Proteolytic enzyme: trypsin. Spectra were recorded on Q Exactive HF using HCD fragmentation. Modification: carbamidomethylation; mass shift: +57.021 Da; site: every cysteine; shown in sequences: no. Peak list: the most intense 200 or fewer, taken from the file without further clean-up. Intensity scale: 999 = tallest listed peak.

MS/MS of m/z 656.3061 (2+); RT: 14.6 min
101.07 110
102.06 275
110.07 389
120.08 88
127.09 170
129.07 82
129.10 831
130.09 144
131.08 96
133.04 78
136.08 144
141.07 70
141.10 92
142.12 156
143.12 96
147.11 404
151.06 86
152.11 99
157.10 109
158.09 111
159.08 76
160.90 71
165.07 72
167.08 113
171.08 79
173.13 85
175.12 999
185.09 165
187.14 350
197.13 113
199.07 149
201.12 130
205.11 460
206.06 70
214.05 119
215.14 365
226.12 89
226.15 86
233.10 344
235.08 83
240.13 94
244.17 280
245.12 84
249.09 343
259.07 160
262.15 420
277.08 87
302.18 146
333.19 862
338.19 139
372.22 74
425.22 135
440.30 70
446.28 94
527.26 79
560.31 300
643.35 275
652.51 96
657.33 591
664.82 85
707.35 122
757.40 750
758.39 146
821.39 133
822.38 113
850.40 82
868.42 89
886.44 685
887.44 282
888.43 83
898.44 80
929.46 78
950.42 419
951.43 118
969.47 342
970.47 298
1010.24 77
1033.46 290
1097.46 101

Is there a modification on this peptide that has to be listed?
Yes, oxidation on M3 and oxidation on M6.

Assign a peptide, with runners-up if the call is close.
LTM(+15.99)ENM(+15.99)NLASR
Confidence: 0.99
Competing matches: -

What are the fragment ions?
y1 at 175.12, y2 at 262.15, y3 at 333.19, y4 at 446.28, y5 at 560.31, y6 at 707.35, y7 at 821.39, y8 at 950.42, y9 at 1097.46, b2 at 215.14, y1-NH3 at 158.09, y2-NH3 at 245.12, y6-CH4SO at 643.35, y7-CH4SO at 757.40, y8-CH4SO at 886.44, b2-H2O at 197.13, a2 at 187.14, imm. E at 102.06, y7-CH4SO M+1 at 758.39, y8-CH4SO M+1 at 887.44, y8 M+1 at 951.43

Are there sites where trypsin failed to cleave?
No missed cleavages.

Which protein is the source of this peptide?
Uncharacterized protein (PHATRDRAFT_48813, B7G8G7), residues 93 to 103.

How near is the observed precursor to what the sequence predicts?
Calculation gives m/z 656.3052, hence an error of +1.4 ppm.